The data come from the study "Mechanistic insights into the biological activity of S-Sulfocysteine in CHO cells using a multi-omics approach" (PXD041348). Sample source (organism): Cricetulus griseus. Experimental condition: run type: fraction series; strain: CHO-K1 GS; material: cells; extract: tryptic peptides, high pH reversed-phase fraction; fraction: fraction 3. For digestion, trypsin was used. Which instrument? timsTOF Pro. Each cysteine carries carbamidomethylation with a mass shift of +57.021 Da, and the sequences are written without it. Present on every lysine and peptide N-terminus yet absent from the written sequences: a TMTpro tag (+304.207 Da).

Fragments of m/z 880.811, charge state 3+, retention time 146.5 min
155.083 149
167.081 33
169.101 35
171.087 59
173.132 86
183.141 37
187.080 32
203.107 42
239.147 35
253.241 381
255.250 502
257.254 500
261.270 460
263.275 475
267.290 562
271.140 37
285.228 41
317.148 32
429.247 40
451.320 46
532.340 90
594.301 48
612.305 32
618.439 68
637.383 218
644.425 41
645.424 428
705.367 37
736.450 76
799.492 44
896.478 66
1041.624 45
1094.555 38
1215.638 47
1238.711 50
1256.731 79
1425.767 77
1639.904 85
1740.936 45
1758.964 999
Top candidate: QVIPGLEQSLLDM[Oxidation]CVGEK
Probability: 99%
Next best: none
Modifications: oxidation on M13; Molecular formula: C102[13C]14H196N24[15N]4O36S2; Calculated mass: 2639.4160 Da; Backbone bonds with an ion: 8 of 17; Organism: Cricetulus griseus
Labelled peaks:
155.083 149 ?
167.081 33 ?
169.101 35 ?
171.087 59 ?
173.132 86 ?
183.141 37 ?
187.080 32 ?
203.107 42 ?
239.147 35 ?
253.241 381 ?
255.250 502 ?
257.254 500 ?
261.270 460 ?
263.275 475 ?
267.290 562 ?
271.140 37 ?
285.228 41 ?
317.148 32 ?
429.247 40 ?
451.320 46 y1
532.340 90 b2
594.301 48 ?
612.305 32 ?
618.439 68 ?
637.383 218 y3
644.425 41 ?
645.424 428 b3
705.367 37 ?
736.450 76 y4
799.492 44 b5
896.478 66 y5
1041.624 45 b7
1094.555 38 ?
1215.638 47 ?
1238.711 50 b9-H2O
1256.731 79 ?
1425.767 77 ?
1639.904 85 ?
1740.936 45 ?
1758.964 999 ?